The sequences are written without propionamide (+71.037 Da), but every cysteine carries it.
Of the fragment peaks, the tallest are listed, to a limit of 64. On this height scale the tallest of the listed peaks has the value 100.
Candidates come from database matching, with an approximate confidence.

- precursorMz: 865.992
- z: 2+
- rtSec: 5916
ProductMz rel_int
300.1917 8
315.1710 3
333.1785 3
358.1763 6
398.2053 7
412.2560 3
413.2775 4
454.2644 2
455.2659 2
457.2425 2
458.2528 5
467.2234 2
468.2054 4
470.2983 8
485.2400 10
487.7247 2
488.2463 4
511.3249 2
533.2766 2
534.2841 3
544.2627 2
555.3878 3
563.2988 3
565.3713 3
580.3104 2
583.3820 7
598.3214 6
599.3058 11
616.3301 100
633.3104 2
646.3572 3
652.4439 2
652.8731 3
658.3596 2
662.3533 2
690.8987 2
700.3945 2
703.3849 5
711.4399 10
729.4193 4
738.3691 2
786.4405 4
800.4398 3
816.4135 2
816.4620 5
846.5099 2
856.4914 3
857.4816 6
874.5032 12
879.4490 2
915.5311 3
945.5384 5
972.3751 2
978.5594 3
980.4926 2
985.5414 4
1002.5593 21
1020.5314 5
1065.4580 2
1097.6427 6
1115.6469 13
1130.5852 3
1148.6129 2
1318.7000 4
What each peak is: 616.3301 y6, 1002.5593 b10, 1115.6469 b11, 874.5032 b8, 599.3058 y6-NH3, 711.4399 b7, 300.1917 b3, 470.2983 b5, 583.3820 b6, 398.2053 int(PSVN), 598.3214 y6-H2O, 857.4816 y9, 1097.6427 b11-H2O, 945.5384 b9, 1020.5314 y10, 786.4405 y8, 985.5414 b10-NH3, 1318.7000 y13, 413.2775 b4, 729.4193 y7, 856.4914 b8-H2O, 333.1785 y3, 565.3713 b6-H2O, 1130.5852 y11-H2O, 412.2560 int(IGLQ), 315.1710 y3-H2O, 555.3878 a6, 1148.6129 y11, 846.5099 a8
Potential peptides:
#1 SLVIGLQYAGIPSVNSL, 99%
Molecular formula: C79H131N19O24
Calculated monoisotopic mass: 1729.9614 Da
Explained intensity: 72%
Bonds covered: 10 of 16
Source protein: Synapsin-1 (SYN1, P17600)
Protein positions: 200-216
Species: Homo sapiens
Specificity: one end was not made by the enzyme

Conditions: Biological source: Homo sapiens. Conditions of this sample: material: cerebral cortex; clinical group: Alzheimer disease; extract: sarkosyl-insoluble fraction. Cleavage enzyme: trypsin. Mass spectrometer: timsTOF Pro.